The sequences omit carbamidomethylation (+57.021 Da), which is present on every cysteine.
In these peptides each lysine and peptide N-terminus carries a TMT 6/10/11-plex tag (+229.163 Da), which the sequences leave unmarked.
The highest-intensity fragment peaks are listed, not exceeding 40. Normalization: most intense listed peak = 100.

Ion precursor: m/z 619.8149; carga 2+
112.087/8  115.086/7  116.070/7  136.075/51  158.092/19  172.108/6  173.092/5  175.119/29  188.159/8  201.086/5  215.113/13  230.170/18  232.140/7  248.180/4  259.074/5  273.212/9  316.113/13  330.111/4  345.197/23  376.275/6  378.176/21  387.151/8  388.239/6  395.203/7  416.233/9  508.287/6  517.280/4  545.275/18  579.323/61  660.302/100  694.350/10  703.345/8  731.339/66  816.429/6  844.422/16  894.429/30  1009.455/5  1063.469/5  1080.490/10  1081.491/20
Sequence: DAEDAIYGR
Estimated confidence: 99%
Modified residues: only the fixed ones; Calculated monoisotopic mass: 1237.6142 Da; Precursor error: +0.9 ppm; Explained intensity: 85%; Protein match: Serine/arginine-rich splicing factor 9 (SRSF9, Q13242); Measured neutral mass: 1237.615 Da
Ion assignments:
660.302,b(4)+
731.339,b(5)+
579.323,y(5)+
136.075,immonium Y
894.429,y(8)+
175.119,y(1)+
345.197,b(1)+
378.176,y(3)-NH3+
158.092,y(1)-NH3+
545.275,b(3)+
230.170,tag ion
844.422,b(6)+
316.113,AED internal
215.113,y(2)-NH3+
694.350,y(6)+
416.233,b(2)+
387.151,AEDA internal
703.345,a(5)+
112.087,immonium R-NH3
232.140,y(2)+
395.203,y(3)+
388.239,a(2)+
816.429,a(6)+
508.287,y(4)+
201.086,AE internal
173.092,AE-CO internal
517.280,a(3)+

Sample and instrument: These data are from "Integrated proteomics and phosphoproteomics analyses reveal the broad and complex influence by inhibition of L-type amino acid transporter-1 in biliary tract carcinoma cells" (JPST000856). The sample under study is from Homo sapiens. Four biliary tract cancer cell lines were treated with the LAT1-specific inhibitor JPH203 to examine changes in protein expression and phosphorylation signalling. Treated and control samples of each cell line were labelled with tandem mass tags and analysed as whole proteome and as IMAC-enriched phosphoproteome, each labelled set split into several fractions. Enzyme: trypsin. The mass spectrometer was Q Exactive.